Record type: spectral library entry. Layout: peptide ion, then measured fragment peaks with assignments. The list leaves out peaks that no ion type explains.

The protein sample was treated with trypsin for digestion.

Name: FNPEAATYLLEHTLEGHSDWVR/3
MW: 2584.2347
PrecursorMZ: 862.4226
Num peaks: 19
110.071 23 immonium H
120.080 77 immonium F
136.075 20 immonium Y
227.103 30 internal PE
262.120 31 b2
298.141 28 internal PEA
856.406 33 y7
985.442 22 y8
1098.529 29 y9
1199.579 30 y10
1336.640 48 y11
1465.693 26 y12
1691.858 18 y14
1854.918 29 y15
1955.964 54 y16
2026.996 41 y17
2098.031 79 y18
2227.083 36 y19
2324.129 100 y20
Confidence: 99%

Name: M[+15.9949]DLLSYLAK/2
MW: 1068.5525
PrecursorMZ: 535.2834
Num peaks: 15
129.101 42 y1-H2O
130.086 22 y1-NH3
136.076 19 immonium Y
218.150 47 y2
263.072 65 b2
312.155 23 b3-CH4SO
331.235 26 y3
346.176 18 internal LSY-H2O
364.187 31 internal LSY
376.154 53 b3
494.298 22 y4
581.329 83 y5
694.414 100 y6
807.497 43 y7
922.522 29 y8
Confidence: 99%

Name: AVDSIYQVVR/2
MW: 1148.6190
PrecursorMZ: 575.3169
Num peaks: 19
136.075 12 immonium Y
143.118 65 a2
171.112 23 b2
201.123 2 internal SI
203.067 5 internal DS
274.187 4 y2
286.140 8 b3
292.130 7 internal YQ
298.140 4 internal DSI-H2O
316.150 2 internal DSI
355.162 10 b4-H2O
405.211 2 internal IYQ
501.311 12 y4
647.354 3 y5-NH3
664.377 69 y5
777.463 16 y6
864.493 38 y7
961.504 9 y8-H2O
979.520 100 y8
Confidence: 99%

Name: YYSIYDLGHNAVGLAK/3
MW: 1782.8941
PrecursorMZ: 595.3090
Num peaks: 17
110.071 8 immonium H
136.075 100 immonium Y
147.113 9 y1
201.123 11 y2-NH3
218.150 8 y2
279.099 3 internal YD
299.139 43 a2
388.255 4 y4
414.166 3 b3
672.401 7 y7
809.464 11 y8
866.485 16 y9
979.566 8 y10
1094.593 8 y11
1257.658 34 y12
1370.741 4 y13
1457.773 16 y14
Confidence: 90%